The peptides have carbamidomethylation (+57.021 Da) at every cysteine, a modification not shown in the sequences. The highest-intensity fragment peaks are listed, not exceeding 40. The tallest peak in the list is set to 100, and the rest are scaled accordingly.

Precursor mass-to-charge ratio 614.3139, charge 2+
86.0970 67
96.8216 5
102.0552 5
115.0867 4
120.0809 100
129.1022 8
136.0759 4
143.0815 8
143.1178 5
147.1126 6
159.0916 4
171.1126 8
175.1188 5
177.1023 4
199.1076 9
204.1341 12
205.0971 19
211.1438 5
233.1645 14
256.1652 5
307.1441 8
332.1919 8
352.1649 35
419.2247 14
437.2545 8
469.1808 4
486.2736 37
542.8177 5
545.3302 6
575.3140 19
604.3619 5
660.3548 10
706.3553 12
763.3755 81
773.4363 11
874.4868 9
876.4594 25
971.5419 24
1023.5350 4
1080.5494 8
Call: FGFIGMGVSGGAK
Assignment confidence: 0.99
Modified residues: none | Elemental formula: C56H86N14O15S | Calculated mass: 1226.6118 Da | Mass error: +1.2 ppm | Matched intensity: 67% | Bond coverage: 9 of 12 | Precursor neutral mass: 1226.613 Da | Cleavage: one end was not made by the enzyme
What each peak is:
ion	m/z
Imm-F	120.0809
y9	763.3755
Imm-L/I	86.0970
b3	352.1649
y10	876.4594
b2	205.0971
y7	575.3140
y5	419.2247
y8	706.3553
y1-H2O	129.1022
y4	332.1919
internal IG	171.1126
y12	1080.5494
y1	147.1126
internal IG-CO	143.1178
a2	177.1023
y11	1023.5350

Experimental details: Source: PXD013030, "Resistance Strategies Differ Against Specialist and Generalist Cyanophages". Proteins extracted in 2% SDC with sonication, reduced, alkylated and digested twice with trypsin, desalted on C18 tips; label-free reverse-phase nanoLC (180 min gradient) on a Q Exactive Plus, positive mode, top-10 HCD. Experimental condition: organism: Synechococcus; treatment: uninfected. The proteins underwent trypsin digestion. Fragmentation by HCD.